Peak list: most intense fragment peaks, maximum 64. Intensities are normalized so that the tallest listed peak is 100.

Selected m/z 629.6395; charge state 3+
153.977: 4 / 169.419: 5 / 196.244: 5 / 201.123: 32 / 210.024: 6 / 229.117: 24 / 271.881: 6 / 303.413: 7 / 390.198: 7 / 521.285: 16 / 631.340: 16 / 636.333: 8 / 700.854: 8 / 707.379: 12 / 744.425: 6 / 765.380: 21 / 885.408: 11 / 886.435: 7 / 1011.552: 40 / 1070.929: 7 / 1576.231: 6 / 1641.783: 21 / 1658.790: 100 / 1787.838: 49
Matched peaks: {"390.198": "y3", "631.340": "y5", "744.425": "y6", "636.333": "y10++", "700.854": "y11++", "765.380": "y12++", "1658.790": "y13", "1787.838": "y14", "229.117": "b2", "1641.783": "y13-NH3", "885.408": "y14-H2O++", "201.123": "a2"}
Best match: VEEEEERNQILQNEK
Confidence: confident, 99%
Not ruled out: none close
PTMs: none
Theoretical neutral mass: 1885.9017 Da
Intensity explained: 72%
Backbone bonds with an ion: 8 of 14
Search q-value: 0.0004
Source protein: Myosin-10 (MYH10, P35580)
Location: 931-945
Taxon: Homo sapiens
Observed mass: 1885.897 Da
Order not fixed by the main ion series: E6-Q9, L11-Q12, N13-K15

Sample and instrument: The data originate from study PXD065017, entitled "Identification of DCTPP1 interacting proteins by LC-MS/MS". Source species: Homo sapiens. Cleavage enzyme: trypsin. Mass spectrometer used: Orbitrap Eclipse. Peaks come from MaxQuant's processed lists, in which most multiply charged fragments are given as 1+.